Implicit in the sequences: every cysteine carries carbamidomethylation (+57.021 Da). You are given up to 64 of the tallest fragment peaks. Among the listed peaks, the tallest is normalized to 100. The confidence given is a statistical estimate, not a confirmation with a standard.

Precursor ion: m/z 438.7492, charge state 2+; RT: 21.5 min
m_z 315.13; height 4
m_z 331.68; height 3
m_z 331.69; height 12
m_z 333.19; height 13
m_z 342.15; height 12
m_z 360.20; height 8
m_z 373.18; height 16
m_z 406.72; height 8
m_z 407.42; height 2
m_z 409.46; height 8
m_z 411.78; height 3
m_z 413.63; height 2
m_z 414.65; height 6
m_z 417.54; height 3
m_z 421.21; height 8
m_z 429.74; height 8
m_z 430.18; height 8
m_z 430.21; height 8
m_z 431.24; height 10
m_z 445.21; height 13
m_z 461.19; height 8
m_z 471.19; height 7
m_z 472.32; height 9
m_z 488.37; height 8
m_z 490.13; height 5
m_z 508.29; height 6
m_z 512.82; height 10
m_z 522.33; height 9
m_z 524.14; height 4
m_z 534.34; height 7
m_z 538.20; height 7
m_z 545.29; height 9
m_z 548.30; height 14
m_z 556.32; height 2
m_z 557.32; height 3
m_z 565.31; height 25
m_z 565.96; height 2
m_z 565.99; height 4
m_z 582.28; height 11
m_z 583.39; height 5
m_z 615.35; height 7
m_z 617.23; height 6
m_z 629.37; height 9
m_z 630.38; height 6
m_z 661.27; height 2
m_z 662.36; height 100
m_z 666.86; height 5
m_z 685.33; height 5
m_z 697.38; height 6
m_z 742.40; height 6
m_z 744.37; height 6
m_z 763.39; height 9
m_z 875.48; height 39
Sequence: TLPGVFSR, probability 0.95
Error: -3.0 ppm
Backbone bonds with an ion: 4 of 7
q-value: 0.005
Source protein: Ribosomal RNA small subunit methyltransferase C (rsmC, Q8X510)
Organism: Escherichia coli
Measured neutral mass: 875.484 Da
Order not shown by the fragments: T1-L2, V5-F6, S7-R8
Peak identities: 508.29 is y4, 565.31 is y5, 662.36 is y6, 331.69 is y6(2+), 615.35 is b6, 429.74 is prec-18(2+)

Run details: Species sampled: Escherichia coli. The study asks how the conserved isoaspartate in ribosomal protein uS11 is installed, showing that YbeY in bacteria, mitochondria and plastids and Fap7 in eukaryotes and archaea catalyse it. This dataset holds a single bottom-up proteomics run of an Escherichia coli protein sample used to examine uS11 deamidation and isoaspartylation. Sample conditions: dose: 100 ng injected. For digestion, trypsin was used. Instrument: timsTOF Pro 2.